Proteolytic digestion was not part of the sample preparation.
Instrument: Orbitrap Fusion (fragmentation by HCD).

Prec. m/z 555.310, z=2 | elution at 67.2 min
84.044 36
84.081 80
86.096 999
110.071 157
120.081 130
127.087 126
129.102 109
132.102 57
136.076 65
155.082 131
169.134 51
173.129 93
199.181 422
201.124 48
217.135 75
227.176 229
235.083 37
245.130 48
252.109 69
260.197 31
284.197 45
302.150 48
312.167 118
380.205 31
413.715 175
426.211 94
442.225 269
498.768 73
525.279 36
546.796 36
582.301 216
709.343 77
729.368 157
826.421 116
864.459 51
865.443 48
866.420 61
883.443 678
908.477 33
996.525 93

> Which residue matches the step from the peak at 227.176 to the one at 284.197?
The two peaks differ by 57.021; this matches glycine (G), residue mass 57.021.

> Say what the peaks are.
ion	m/z
y3	312.167
y4	426.211
y5	525.279
y6	582.301
y7	729.368
y8	826.421
y8++	413.715
y9	883.443
y9++	442.225
y10	996.525
y10++	498.768
b2	227.176
b3	284.197
y9-NH3	866.420
a2	199.181
p-NH3++	546.796
internal GP-CO	127.087
internal GP	155.082
internal PF-CO	217.135
internal PF	245.130
internal NH	252.109
internal GPF	302.150
imm L/I	86.096
imm H	110.071
imm F	120.081

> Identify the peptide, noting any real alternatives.
ILGPFGVNHGV
Estimated confidence: 0.99